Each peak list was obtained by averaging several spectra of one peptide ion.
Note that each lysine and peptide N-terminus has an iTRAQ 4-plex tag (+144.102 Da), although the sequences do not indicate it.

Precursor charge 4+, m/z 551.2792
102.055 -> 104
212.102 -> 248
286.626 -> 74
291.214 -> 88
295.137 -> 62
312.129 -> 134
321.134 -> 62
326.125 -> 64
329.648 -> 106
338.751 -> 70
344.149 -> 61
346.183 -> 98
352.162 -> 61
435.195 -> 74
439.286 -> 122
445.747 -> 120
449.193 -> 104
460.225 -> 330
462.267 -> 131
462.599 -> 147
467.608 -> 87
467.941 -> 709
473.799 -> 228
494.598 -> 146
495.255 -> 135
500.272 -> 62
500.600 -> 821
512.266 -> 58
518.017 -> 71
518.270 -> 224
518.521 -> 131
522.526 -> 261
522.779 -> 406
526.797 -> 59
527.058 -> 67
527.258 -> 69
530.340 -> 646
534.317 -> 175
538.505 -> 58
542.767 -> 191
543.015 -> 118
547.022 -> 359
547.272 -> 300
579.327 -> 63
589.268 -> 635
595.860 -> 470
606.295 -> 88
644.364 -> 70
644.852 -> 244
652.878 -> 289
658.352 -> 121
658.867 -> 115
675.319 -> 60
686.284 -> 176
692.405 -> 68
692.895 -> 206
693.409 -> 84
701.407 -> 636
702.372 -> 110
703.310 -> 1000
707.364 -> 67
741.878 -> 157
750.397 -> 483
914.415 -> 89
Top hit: SNNENPNMLS(ph)NSLKK
Estimated probability: 0.75
Close rivals: SNNENPNMLSNS(ph)LKK, 0.25
The doubt is over which residue is modified.
Ion assignments, assuming the first:
* 291.214 = y_1
* 338.751 = y_3++
* 439.286 = y_5++
* 579.327 = y_7++
* 644.852 = y_8++
* 750.397 = y_10++
* 500.600 = y_10+++
* 346.183 = b_2
* 460.225 = b_3
* 589.268 = b_4
* 703.310 = b_5
* 914.415 = b_7
* 473.799 = y_6-H3PO4++
* 530.340 = y_7-H3PO4++
* 595.860 = y_8-H3PO4++
* 652.878 = y_9-H3PO4++
* 701.407 = y_10-H3PO4++
* 741.878 = y_10-NH3++
* 686.284 = b_5-NH3
* 675.319 = a_5
* 547.022 = prec-NH3++++
* 212.102 = NP internal
* 102.055 = E immonium
* 547.272 = prec-NH3++++ 13C

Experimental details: The origin of the sample is Plasmodium falciparum. Fragmentation = HCD.